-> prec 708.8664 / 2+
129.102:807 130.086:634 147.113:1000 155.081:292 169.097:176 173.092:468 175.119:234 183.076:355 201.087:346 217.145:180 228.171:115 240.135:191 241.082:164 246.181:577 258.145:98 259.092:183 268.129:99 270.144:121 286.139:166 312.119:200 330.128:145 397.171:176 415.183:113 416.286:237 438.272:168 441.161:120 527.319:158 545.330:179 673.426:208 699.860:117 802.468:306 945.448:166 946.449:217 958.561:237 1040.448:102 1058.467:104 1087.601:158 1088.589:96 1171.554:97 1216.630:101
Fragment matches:
m/z 129.102: y1-18
m/z 130.086: y1-17
m/z 147.113: y1
m/z 173.092: a2
m/z 183.076: b2-18
m/z 201.087: b2
m/z 228.171: y2-18
m/z 240.135: internal-EK-18
m/z 241.082: internal-EE-18
m/z 246.181: y2
m/z 258.145: internal-EK
m/z 259.092: internal-EE
m/z 268.129: internal-EK[Formyl]-18
m/z 286.139: internal-EK[Formyl]
m/z 312.119: b3-18
m/z 330.128: b3
m/z 397.171: internal-EEK[Formyl]-18
m/z 415.183: internal-EEK[Formyl]
m/z 416.286: y4
m/z 441.161: b4-18
m/z 527.319: y5-18
m/z 545.330: y5
m/z 673.426: y6
m/z 699.860: precursor-18^2+
m/z 802.468: y7
m/z 958.561: y8
m/z 1040.448: b9-18
m/z 1058.467: b9
m/z 1087.601: y9
m/z 1171.554: b10
m/z 1216.630: y10
Candidate peptides:
  EAEEK[Formyl]EKEGIVK	90%
Monoisotopic mass: 1415.7144 Da; Mass error: +2.7 ppm; Precursor neutral mass: 1415.718 Da; Residues the ladder does not order: E1-A2

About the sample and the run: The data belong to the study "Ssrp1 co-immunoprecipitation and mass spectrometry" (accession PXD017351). Sample organism: Mus musculus. The study asks how the histone H2A/H2B chaperone FACT silences endogenous retroviruses in mouse embryonic stem cells. To find Ssrp1 interaction partners, HA-tagged Ssrp1 was immunoprecipitated from mouse embryonic stem cells and compared with cells expressing the HA tag alone. Sample details: strain: E14 embryonic stem cells; material: cells; treatment: bait: 3HA-Ssrp1; extract: anti-HA immunoprecipitation. Digested with trypsin. The spectra come from Q Exactive, and fragmentation was by HCD.